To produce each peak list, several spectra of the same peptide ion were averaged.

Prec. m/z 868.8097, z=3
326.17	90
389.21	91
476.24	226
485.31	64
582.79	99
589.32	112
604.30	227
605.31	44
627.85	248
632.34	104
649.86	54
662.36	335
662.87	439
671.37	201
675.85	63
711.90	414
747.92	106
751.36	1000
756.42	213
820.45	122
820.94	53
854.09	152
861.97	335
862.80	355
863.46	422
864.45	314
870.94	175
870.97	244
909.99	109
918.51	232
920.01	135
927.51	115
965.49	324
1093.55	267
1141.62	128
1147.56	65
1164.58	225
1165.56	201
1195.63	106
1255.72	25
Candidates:
#1 TLFNIRPDIALSVAQTIFQSDVR: 99%
Molecular formula: C117H190N32O35 | Theoretical neutral mass: 2603.4071 Da | Residues the ladder does not order: T1-L2, F3-N4, R6-A10, Q19-S20, D21-R23
Ions assigned: 389.21 y3; 604.30 y5; 751.36 y6; 864.45 y7; 965.49 y8; 1093.55 y9; 1164.58 y10; 582.79 y10²⁺; 632.34 y11²⁺; 675.85 y12²⁺; 1195.63 y21²⁺; 476.24 b4; 589.32 b5; 1141.62 b10; 627.85 b11²⁺; 671.37 b12²⁺; 756.42 b14²⁺; 820.45 b15²⁺; 870.97 b16²⁺; 927.51 b17²⁺; 1147.56 y10-NH3; 662.36 b12-H2O²⁺; 662.87 b12-NH3²⁺; 711.90 b13-H2O²⁺; 747.92 b14-NH3²⁺; 861.97 b16-H2O²⁺; 918.51 b17-H2O²⁺; 862.80 precursor-H2O³⁺; 326.17 int(PDI); 820.94 b15²⁺ 13C; 1165.56 y10 13C

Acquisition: The sample is from Zea mays. For these spectra the fragmentation method was CID.